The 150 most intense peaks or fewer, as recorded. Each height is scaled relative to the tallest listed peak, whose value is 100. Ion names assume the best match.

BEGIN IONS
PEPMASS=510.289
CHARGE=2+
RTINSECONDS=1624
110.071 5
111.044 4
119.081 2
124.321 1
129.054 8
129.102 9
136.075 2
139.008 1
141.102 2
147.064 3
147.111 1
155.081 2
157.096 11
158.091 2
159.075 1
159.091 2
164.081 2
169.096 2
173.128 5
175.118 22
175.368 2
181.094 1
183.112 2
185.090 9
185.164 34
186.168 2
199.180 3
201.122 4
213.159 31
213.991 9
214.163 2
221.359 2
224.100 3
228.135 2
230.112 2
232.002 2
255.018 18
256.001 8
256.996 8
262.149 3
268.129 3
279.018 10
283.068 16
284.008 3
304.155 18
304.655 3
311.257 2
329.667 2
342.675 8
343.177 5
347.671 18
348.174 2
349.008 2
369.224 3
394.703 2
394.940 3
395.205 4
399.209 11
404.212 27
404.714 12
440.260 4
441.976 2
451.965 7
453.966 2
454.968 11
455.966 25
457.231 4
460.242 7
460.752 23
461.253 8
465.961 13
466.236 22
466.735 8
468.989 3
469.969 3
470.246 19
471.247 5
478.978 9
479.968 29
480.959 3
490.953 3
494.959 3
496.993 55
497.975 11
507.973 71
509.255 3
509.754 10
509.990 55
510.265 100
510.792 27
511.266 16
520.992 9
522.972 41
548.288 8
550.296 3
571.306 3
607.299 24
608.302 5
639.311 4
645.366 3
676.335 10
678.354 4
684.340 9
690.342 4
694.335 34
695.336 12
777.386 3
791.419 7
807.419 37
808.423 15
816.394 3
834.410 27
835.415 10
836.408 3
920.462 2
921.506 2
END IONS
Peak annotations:
  175.118 y1
  262.149 y2
  399.209 y3
  470.246 y4
  607.299 y5
  304.155 y5++
  694.335 y6
  347.671 y6++
  807.419 y7
  404.212 y7++
  460.752 y8++
  213.159 b2
  158.091 y1-NH3
  395.205 y7-H2O++
  185.164 a2
  110.071 imm(H)
  186.168 a2 13C
  214.163 b2 13C
  304.655 y5++ 13C
  348.174 y6++ 13C
  404.714 y7++ 13C
  461.253 y8++ 13C
  471.247 y4 13C
  608.302 y5 13C
  695.336 y6 13C
  808.423 y7 13C
First choice: VLLSHAHSR
Reliability: 99%
Modifications: none | Molecular formula: C44H74N16O12 | Theoretical neutral mass: 1018.5672 Da | Intensity explained: 31% | Cleavages seen: 8 of 8 | Organism: Homo sapiens | Neutral mass: 1018.563 Da

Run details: Organism(s): Homo sapiens. Precursors were fragmented using HCD.